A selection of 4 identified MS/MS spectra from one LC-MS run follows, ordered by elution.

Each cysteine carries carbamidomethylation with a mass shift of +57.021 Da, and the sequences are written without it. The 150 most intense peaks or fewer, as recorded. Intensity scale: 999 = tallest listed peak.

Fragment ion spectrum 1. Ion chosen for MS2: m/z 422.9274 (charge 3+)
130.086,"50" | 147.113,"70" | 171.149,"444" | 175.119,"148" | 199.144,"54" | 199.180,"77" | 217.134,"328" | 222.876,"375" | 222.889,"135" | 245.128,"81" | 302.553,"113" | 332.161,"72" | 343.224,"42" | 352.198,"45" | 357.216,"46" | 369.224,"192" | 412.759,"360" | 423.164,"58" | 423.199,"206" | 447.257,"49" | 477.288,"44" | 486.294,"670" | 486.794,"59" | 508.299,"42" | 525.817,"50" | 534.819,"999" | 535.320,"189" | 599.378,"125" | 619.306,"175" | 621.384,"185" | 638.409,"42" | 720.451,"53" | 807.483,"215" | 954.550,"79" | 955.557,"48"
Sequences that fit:
  VVPFSVLRPPR: almost certain, 99%
Ions assigned: a2 171.149 | y1 175.119 | b2 199.144 | internal-PF-CO 217.134 | internal-PF 245.128 | internal-PFS 332.161 | y3-NH3 352.198 | y3 369.224 | y7++ 412.759 | internal-FSVL 447.257 | y8-H2O++ 477.288 | y8++ 486.294 | y8++ isotope 486.794 | y4-NH3 508.299 | y9-H2O++ 525.817 | y9++ 534.819 | y9++ isotope 535.320 | y5-NH3 621.384 | y5 638.409 | y6-NH3 720.451 | y7-NH3 807.483 | y8-NH3 954.550 | y8-NH3 isotope 955.557

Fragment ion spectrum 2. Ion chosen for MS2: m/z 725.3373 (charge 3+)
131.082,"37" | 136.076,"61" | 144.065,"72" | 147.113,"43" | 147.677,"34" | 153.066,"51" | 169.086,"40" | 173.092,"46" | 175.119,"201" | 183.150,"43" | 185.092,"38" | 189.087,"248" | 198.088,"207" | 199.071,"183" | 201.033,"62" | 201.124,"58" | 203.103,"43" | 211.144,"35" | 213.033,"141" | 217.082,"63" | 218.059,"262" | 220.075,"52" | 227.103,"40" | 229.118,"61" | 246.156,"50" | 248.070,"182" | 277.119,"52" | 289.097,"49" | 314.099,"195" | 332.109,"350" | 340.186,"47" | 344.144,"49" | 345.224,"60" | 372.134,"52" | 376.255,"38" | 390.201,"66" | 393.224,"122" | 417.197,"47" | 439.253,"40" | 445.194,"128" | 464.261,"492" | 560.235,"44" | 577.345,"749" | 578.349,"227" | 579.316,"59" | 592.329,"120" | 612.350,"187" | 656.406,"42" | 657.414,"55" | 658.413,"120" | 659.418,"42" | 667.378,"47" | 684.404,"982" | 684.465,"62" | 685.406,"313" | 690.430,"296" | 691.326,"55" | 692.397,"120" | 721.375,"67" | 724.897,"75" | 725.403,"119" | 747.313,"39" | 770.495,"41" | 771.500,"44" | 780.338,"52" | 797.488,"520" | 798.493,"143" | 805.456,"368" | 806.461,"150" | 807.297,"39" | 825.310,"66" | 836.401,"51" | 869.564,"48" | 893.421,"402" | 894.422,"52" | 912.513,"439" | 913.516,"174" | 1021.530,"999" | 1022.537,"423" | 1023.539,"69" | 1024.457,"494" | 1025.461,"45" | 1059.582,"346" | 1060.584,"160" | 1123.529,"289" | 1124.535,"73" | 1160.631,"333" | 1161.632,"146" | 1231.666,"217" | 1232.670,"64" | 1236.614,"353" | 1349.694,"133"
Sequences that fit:
  SCSDVEFILVMGDESEKTK: almost certain, 99%
Ions assigned: y1 147.113 | a2 220.075 | b2 248.070 | y3 376.255 | y5 592.329 | y6 721.375 | b7-H2O 807.297 | b7 825.310 | y7 836.401 | y8 893.421 | y8 isotope 894.422 | y9 1024.457 | y9 isotope 1025.461 | y10 1123.529 | y10 isotope 1124.535 | y11 1236.614 | y12 1349.694
Further peaks fit a co-eluting peptide: GCATFDIPLEVAR [z=2] - y1 175.119 | b2 218.059 | y2 246.156 | b3 289.097 | y3 345.224 | y6 684.404 | y7 797.488 | y8 912.513 | y9 1059.582 | y10 1160.631 | y11 1231.666

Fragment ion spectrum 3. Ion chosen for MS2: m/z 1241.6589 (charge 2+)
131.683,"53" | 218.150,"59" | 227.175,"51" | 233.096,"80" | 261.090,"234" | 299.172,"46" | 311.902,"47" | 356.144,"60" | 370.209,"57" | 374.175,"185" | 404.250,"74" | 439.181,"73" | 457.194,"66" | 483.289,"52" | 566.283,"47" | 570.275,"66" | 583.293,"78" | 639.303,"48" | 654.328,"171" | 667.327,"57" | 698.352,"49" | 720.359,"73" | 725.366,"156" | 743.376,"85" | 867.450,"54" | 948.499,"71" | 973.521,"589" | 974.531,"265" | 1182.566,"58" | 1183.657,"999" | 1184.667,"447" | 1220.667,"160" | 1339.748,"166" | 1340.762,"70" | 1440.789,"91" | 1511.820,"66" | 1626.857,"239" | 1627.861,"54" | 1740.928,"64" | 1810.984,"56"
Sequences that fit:
  EMLLGGAALDATGVPLPEETLSVAK: almost certain, 99%
Ions assigned: y2 218.150 | internal-LL 227.175 | a2 233.096 | b2 261.090 | internal-LGGA 299.172 | internal-PEE 356.144 | b3 374.175 | y4 404.250 | internal-PEET 457.194 | internal-PLPEE 566.283 | internal-PEETL 570.275 | b6-H2O 583.293 | b7-H2O 654.328 | internal-PLPEET 667.327 | b8-H2O 725.366 | b8 743.376 | y9 973.521 | y9 isotope 974.531 | y11 1183.657 | y11 isotope 1184.667 | y13 1339.748 | y13 isotope 1340.762 | y14 1440.789 | y15 1511.820 | y16 1626.857 | y16 isotope 1627.861 | y18 1810.984

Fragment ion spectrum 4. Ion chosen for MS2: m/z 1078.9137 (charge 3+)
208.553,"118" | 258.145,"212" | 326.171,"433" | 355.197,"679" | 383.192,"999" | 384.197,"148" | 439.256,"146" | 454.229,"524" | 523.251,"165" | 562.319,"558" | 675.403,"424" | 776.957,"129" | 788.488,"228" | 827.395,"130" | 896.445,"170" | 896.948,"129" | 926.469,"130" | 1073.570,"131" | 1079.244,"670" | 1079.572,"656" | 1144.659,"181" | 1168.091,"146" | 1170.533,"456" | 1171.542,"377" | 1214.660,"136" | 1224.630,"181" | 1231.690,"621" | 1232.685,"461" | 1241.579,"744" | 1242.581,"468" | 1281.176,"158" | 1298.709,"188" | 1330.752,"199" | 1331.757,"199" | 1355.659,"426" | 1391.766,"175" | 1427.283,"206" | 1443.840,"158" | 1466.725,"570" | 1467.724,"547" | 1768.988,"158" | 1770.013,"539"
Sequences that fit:
  [-17.0265]-QTGLASVGSDRDAPKPLDIVSNEIILSSLQK: highly likely, 90%
Ions assigned: y2-NH3 258.145 | internal-PLD 326.171 | a4 355.197 | b4 383.192 | b4 isotope 384.197 | internal-PLDI 439.256 | b5 454.229 | b6-H2O 523.251 | y5 562.319 | y6 675.403 | y7 788.488 | b18++ 896.445 | b18++ isotope 896.948 | y10 1144.659 | b12 1170.533 | b12 isotope 1171.542 | y11-NH3 1214.660 | y11 1231.690 | y11 isotope 1232.685 | b13 1241.579 | b13 isotope 1242.581 | y12 1330.752 | y12 isotope 1331.757 | y13 1443.840 | b15 1466.725 | b15 isotope 1467.724 | y16 1768.988

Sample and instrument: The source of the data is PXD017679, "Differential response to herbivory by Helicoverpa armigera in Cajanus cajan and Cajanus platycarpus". The sample originates from Cajanus cajan. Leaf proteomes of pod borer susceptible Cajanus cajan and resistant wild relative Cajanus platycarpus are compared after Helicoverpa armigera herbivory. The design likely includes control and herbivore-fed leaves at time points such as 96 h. The sample: material: leaf. Cleavage enzyme: trypsin. The mass spectrometer was Q Exactive HF.